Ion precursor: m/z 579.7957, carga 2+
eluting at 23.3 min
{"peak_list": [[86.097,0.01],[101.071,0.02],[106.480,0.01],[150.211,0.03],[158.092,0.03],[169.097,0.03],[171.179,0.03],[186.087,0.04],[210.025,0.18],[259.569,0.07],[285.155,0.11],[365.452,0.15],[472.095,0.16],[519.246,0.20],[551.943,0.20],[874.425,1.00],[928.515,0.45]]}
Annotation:
ion	m/z
y4	519.246
y8	874.425
b2 +NA	186.087
b3 +V	285.155
a2	158.092
Possible peptides:
1) NAVANAVTNER [0.90]
Calculated mass: 1157.5789 Da
Mass error: -1.8 ppm
Bond coverage: 3 of 10
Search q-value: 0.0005
Neutral mass: 1157.577 Da
Stretches of unproven order: N1-A2, A4-V7, T8-R11

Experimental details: The digestion used trypsin. Instrument = Q Exactive.